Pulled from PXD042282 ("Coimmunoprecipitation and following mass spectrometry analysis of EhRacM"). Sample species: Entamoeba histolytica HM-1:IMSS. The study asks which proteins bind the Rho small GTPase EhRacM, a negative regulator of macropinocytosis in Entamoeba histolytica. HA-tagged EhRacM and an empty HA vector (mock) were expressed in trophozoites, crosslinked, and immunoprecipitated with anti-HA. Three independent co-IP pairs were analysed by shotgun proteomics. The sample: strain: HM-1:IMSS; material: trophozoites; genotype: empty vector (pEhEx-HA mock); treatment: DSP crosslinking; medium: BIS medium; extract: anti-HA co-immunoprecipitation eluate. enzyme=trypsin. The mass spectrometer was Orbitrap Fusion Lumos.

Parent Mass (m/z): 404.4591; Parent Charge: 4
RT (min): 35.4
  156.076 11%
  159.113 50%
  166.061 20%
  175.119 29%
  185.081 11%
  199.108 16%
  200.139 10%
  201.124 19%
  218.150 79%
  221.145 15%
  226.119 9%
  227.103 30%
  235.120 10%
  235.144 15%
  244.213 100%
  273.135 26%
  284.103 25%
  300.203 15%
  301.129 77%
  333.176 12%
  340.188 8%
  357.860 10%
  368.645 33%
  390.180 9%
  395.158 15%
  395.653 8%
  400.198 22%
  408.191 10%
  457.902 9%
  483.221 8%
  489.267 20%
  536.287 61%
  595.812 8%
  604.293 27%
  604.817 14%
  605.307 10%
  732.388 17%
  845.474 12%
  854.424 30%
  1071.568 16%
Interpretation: GSVYHPEIKDGVDAK
Confidence: secure
Also possible: nothing close
Mods: none
Calculated mass: 1613.8049 Da
Share of listed intensity explained: 38%
Backbone bonds with an ion: 9 of 14
Protein: Filamin 2, putative (EHI_104630, C4LZ72)
Neutral mass: 1613.807 Da
Annotated peaks: 200.139 [y2-H2O]; 201.124 [y2-NH3]; 218.150 [y2]; 226.119 [b3-H2O]; 333.176 [y3]; 340.188 [int PEI]; 357.860 [y10^3+]; 400.198 [parent-NH3^4+]; 457.902 [y12^3+]; 489.267 [y5]; 536.287 [y10^2+]; 595.812 [y11-H2O^2+]; 604.293 [y6]; 604.817 [y11^2+]; 732.388 [y7]; 845.474 [y8]; 1071.568 [y10]